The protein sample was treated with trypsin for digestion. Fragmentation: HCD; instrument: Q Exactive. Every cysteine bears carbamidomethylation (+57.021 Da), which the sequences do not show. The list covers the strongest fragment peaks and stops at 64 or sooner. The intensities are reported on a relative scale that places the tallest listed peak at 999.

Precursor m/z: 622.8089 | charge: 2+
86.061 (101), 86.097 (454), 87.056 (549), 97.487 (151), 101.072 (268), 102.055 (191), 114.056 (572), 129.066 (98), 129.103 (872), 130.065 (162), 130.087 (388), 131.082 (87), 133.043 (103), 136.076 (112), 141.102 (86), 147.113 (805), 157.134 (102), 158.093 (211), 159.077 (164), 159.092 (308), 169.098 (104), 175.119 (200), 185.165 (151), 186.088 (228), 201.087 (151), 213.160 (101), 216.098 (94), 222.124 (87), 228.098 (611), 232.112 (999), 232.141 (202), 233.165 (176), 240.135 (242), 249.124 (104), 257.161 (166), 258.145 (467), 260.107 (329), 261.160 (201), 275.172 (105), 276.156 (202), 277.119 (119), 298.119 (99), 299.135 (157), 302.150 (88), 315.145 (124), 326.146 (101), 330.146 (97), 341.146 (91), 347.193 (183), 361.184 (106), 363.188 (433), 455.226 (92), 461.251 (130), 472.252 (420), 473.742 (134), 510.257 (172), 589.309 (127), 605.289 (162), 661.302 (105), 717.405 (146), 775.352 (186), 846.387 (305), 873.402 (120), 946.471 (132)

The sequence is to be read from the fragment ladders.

The neutral mass is 1243.603 Da for the 2+ precursor at m/z 622.8089.

The y-ion series, read from the C-terminus, with a start of 19.018 (water plus a proton):
y1 147.113: +128.095 = K
y2 275.172: +128.059 = Q
y3 461.251: +186.079 = W
y4 589.309: +128.058 = Q
y5 717.405: +128.096 = K
y7 946.471: +229.066 = a gap that may be D + N (this step gives no order)
Taking the last y ion from MH+ leaves 298.14 = an unread stretch

Take a proton (1.007) as the start and read the b series from the N-terminus:
b1 114.056: +113.049 = A with the terminal +42.01
b2 228.098: +114.042 = N
b3 299.135: +71.037 = A

So far the sequence reads (ac)-ANA{229.066}KQWQK, with masses in place of the unread parts.

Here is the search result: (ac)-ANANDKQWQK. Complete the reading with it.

Gap 229.066 -> ND (229.070)
Calculated mass 1243.595 Da; observed 1243.603 Da.

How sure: 99%
Labelled peaks:
86.061  a1
87.056  immonium N
101.072  immonium Q
114.056  b1
129.103  y1-H2O
130.087  y1-NH3
147.113  y1
159.092  immonium W
228.098  b2
257.161  y2-H2O
258.145  y2-NH3
275.172  y2
299.135  b3
461.251  y3
473.742  y7++
589.309  y4
717.405  y5
946.471  y7